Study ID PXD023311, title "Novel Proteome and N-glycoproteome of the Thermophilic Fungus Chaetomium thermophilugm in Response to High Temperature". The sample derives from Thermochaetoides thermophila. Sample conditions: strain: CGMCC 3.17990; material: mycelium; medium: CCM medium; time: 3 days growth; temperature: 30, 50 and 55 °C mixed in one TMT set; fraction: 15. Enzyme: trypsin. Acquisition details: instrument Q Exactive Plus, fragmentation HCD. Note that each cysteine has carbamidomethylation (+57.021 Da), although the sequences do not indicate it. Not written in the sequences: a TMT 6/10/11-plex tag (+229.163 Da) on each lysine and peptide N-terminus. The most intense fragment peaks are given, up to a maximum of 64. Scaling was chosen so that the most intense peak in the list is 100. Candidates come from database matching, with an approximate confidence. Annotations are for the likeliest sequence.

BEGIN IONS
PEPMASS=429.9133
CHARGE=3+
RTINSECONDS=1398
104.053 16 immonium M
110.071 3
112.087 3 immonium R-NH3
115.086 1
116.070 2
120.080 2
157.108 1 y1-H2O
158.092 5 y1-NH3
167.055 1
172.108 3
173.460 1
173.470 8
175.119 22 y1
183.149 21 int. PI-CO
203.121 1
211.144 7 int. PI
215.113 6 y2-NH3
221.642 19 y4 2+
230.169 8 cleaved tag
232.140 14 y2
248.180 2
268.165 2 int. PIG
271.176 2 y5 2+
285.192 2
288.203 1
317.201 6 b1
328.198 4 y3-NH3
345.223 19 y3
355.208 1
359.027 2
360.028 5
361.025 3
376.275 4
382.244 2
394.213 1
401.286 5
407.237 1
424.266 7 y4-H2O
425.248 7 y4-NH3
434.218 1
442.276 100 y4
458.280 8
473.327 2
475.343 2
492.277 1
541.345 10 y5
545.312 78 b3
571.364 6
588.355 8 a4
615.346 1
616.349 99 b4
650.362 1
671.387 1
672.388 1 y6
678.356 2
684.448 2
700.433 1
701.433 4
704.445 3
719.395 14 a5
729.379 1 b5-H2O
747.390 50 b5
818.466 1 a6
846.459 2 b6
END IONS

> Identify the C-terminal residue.
Arginine [R].

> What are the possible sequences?
1. SIDAMVPIGR - 0.99

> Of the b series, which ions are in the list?
b1, b3, b4, b5 and b6.

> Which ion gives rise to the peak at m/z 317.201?
The identity of the m/z 317.201 peak is b1: the first residue (S), charge 1+.

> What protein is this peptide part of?
ATP synthase subunit alpha (CTHT_0073120, G0SHR7, Chaetomium thermophilum), residues 193 to 202.

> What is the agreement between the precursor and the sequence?
The theoretical m/z is 429.9146, which gives an error of -3.0 ppm.